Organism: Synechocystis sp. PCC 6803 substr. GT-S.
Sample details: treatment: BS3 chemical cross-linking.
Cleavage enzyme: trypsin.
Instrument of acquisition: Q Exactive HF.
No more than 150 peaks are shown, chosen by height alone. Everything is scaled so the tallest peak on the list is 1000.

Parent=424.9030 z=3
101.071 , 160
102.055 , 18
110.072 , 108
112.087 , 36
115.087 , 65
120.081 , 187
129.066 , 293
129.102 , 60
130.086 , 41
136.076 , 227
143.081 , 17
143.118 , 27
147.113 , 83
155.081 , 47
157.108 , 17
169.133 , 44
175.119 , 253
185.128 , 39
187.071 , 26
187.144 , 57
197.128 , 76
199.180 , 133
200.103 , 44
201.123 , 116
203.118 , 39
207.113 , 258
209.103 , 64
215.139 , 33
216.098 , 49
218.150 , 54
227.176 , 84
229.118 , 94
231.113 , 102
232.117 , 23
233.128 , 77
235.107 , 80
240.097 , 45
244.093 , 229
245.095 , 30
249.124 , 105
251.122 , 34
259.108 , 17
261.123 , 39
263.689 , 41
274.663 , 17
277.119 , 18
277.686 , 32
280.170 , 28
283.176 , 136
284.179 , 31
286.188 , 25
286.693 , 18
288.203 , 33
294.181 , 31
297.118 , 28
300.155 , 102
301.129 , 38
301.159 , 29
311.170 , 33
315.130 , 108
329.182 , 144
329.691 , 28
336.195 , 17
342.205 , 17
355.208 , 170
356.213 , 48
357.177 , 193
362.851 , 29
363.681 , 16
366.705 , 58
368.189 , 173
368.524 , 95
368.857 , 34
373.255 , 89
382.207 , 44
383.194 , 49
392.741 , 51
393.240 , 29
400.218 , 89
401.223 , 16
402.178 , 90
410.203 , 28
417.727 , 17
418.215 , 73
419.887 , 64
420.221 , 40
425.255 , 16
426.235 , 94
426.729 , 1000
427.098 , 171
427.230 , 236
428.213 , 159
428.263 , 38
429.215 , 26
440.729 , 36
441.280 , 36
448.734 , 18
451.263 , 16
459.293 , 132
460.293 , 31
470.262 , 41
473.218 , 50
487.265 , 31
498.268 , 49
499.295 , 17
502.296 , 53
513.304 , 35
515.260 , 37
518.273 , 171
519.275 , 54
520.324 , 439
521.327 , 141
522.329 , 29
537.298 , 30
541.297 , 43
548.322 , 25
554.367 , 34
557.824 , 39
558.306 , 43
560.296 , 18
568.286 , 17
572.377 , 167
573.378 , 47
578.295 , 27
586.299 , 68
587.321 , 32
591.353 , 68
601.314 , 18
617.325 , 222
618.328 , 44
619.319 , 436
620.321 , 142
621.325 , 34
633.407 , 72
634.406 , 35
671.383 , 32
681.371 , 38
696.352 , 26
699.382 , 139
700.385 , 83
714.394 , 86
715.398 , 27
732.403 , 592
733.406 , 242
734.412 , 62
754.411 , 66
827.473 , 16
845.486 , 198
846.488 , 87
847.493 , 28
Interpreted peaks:
| m/z | ion |
|---|---|
| 147.113 | y1 |
| 218.150 | y2 |
| 355.208 | y3 |
| 518.273 | y4 |
| 619.319 | y5 |
| 732.403 | y6 |
| 366.705 | y6^2 |
| 845.486 | y7 |
| 537.298 | y9^2 |
| 401.223 | y11^3 |
| 129.066 | b2 |
| 200.103 | b3 |
| 315.130 | b4 |
| 428.213 | b5 |
| 541.297 | b6 |
| 129.102 | y1-18 |
| 130.086 | y1-17 |
| 201.123 | y2-17 |
| 601.314 | y5-18 |
| 714.394 | y6-18 |
| 827.473 | y7-18 |
| 297.118 | b4-18 |
| 410.203 | b5-18 |
| 101.071 | a2 |
| 400.218 | a5 |
| 513.304 | a6 |
| 244.093 | int. GAD |
| 300.155 | int. ADL |
| 342.205 | int. DLI |
| 357.177 | int. GADL |
| 402.178 | int. TYH |
| 515.260 | int. LTYH |
| 110.072 | immonium H |
| 136.076 | immonium Y |
| 245.095 | int. GAD M+1 |
| 301.159 | int. ADL M+1 |
| 356.213 | y3 M+1 |
| 429.215 | b5 M+1 |
| 519.275 | y4 M+1 |
| 620.321 | y5 M+1 |
| 621.325 | y5 M+2 |
| 715.398 | y6-18 M+1 |
| 733.406 | y6 M+1 |
| 734.412 | y6 M+2 |
| 846.488 | y7 M+1 |
| 847.493 | y7 M+2 |
Assignment: AGADLILTYHAK (confidence 0.99)
Modified residues: none | Elemental formula: C58H93N15O17 | Calculated mass: 1271.6874 Da | Precursor error: -0.2 ppm | Matched intensity: 39% | Cleavages seen: 11 of 11 | Source protein: Delta-aminolevulinic acid dehydratase (hemB, P77969) | Position in protein: 308-319